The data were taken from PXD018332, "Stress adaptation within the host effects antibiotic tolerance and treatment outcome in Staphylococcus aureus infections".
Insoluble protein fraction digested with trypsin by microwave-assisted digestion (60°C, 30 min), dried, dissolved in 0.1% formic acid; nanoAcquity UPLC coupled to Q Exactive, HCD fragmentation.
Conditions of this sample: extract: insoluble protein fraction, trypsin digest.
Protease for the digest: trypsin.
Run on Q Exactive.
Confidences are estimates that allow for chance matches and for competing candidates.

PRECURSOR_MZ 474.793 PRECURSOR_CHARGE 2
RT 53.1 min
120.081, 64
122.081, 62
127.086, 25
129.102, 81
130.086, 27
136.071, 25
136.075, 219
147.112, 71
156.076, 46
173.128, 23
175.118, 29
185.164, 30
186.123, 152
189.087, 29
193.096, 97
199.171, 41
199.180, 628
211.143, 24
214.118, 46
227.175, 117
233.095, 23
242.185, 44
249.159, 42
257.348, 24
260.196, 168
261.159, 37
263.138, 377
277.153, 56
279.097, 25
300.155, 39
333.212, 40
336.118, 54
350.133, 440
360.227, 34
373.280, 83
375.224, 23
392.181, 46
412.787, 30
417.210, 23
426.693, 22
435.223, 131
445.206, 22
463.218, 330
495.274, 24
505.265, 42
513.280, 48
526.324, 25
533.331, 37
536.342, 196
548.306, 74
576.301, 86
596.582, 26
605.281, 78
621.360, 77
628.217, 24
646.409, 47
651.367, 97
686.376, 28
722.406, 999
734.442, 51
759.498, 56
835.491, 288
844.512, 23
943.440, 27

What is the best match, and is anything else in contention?
1. IIADYILK, confident

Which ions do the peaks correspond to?
y(1)-H2O (129.10), y(1)-NH3 (130.09), imm(Y) (136.08), y(1) (147.11), a(2) (199.18), b(2) (227.18), y(2)-H2O (242.19), internal YI-CO (249.16), y(2) (260.20), internal YI (277.15), internal DY (279.10), internal IAD (300.16), internal ADY (350.13), y(3) (373.28), internal DYI (392.18), internal IADY (463.22), internal DYIL (505.27), y(4) (536.34), a(5) (548.31), b(5) (576.30), y(5) (651.37), y(6) (722.41), y(7) (835.49)

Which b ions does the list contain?
b2 and b5.

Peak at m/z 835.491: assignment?
The ion observed at m/z 835.491 is y(7). It represents the last 7 residues (IADYILK), charge 1+.